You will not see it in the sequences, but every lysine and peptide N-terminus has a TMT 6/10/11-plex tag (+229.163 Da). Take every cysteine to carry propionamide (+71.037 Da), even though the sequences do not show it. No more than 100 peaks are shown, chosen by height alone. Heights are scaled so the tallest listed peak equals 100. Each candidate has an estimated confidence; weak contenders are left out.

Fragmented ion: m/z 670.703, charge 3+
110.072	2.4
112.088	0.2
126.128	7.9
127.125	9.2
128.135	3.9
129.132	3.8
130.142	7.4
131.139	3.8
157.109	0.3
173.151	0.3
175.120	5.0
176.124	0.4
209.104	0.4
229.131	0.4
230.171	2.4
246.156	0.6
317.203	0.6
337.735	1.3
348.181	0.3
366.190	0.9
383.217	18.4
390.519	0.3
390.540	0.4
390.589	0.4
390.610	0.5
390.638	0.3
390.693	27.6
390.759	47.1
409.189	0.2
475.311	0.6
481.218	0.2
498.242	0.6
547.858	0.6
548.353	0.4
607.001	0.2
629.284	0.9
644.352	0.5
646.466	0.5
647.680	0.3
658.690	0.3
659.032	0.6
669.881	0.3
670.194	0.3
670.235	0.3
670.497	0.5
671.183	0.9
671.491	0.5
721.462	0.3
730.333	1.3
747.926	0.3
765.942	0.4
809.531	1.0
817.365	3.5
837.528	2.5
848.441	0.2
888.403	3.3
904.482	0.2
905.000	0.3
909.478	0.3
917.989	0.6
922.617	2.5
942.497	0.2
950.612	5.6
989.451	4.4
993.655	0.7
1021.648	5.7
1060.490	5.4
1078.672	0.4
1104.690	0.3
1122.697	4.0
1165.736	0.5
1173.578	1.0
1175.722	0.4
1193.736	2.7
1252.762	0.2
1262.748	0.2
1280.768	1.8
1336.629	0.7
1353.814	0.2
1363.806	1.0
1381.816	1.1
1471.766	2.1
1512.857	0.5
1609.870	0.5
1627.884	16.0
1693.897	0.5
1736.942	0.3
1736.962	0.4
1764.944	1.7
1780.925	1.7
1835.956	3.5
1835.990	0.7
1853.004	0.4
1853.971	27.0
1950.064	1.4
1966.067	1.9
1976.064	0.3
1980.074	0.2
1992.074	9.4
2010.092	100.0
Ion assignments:
110.072	Imm-H
112.088	Imm-R-NH3
126.128	reporter ion
127.125	reporter ion
128.135	reporter ion
129.132	reporter ion
130.142	reporter ion
131.139	reporter ion
157.109	y1-H2O
175.120	y1
176.124	y1 iso1
229.131	y2-NH3
230.171	cleaved tag
246.156	y2
317.203	b1
337.735	b2++
366.190	y3-NH3
383.217	y3
409.189	y7++
481.218	y4-NH3
498.242	y4
629.284	y5
646.466	a2
730.333	y6
747.926	b10-H2O++
809.531	a3
817.365	y7
837.528	b3
888.403	y8
922.617	a4
950.612	b4
989.451	y9
993.655	a5
1021.648	b5
1060.490	y10
1104.690	b6-H2O
1122.697	b6
1165.736	a7
1173.578	y11
1175.722	b7-H2O
1193.736	b7
1262.748	b8-H2O
1280.768	b8
1336.629	y12
1353.814	a9
1363.806	b9-H2O
1381.816	b9
1512.857	b10
1609.870	b11-H2O
1627.884	b11
1693.897	y13
1736.942	a12
1764.944	b12
1835.990	b13
2010.092	parent
Top candidate: SKYLATASTMDHAR (prob. 0.90)
Theoretical neutral mass: 2009.0770 Da; Explained intensity: 64%; Bonds covered: 13 of 13; Stretches of unproven order: none

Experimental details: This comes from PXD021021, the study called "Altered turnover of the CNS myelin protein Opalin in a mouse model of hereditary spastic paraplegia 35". Organism: Mus musculus. Sample details: material: brain myelin; mixed conditions: wild type and FA2H knockout at 6, 13 and 17 months. Proteins were subjected to digestion with trypsin. For these measurements the instrument was LTQ Orbitrap Velos. Peaks come from MaxQuant's processed lists, in which most multiply charged fragments are given as 1+.